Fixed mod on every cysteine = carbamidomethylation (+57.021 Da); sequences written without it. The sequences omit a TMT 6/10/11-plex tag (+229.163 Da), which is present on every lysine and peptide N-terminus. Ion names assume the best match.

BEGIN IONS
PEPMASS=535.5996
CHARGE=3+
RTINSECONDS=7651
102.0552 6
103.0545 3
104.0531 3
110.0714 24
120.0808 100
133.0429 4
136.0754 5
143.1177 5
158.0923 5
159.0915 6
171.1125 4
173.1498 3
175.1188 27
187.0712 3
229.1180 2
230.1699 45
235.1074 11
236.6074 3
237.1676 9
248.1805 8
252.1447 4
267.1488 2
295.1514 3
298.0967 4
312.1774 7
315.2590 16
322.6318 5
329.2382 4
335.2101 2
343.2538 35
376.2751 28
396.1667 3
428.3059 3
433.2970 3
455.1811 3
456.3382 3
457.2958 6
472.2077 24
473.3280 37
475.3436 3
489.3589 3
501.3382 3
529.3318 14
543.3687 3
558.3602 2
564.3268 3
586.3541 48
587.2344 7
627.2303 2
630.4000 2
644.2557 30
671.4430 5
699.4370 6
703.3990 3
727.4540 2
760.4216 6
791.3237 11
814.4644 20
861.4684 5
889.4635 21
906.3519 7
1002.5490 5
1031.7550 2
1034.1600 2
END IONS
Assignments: 175.1188: y1+ +R, 312.1774: y2+ +H, 472.2077: y3+ +C, 236.6074: y3++, 587.2344: y4+ +D, 644.2557: y5+ +G, 322.6318: y5++, 791.3237: y6+ +F, 396.1667: y6++, 906.3519: y7+ +D, 343.2538: b1+ +I, 529.3318: b2+ +W, 586.3541: b3+ +G, 699.4370: b4+ +L, 814.4644: b5+ +D, 158.0923: y1-NH3+, 295.1514: y2-NH3+, 455.1811: y3-NH3+, 627.2303: y5-NH3+, 315.2590: a1+, 501.3382: a2+, 558.3602: a3+, 671.4430: a4+, 143.1177: int(GL-CO), 171.1125: int(GL), 229.1180: int(LD), 298.0967: int(CH), 110.0714: immonium H, 120.0808: immonium F, 133.0429: immonium C(cam), 159.0915: immonium W, 230.1699: tag ion
ID: IWGLDFGDCHR (99%)
Modifications: only the fixed ones
Molecular formula: C69[13C]4H106N19[15N]O19S
Calculated monoisotopic mass: 1603.7768 Da
Precursor error: +0.1 ppm
Matched intensity: 70%
Backbone bonds with an ion: 10 of 10
From protein: WD repeat-containing protein 3 (Wdr3, Q8BHB4)
Residues: 616-626
Residues the ladder does not order: none

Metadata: Sampled organism(s): Mus musculus. Experimental condition: material: primary lung fibroblasts; tmt channels: control, hypoosmotic, hyperosmotic, low temperature, high temperature (duplicates) mixed in one run. Protease used: trypsin. Instrument used: Q Exactive. Fragmentation used: HCD.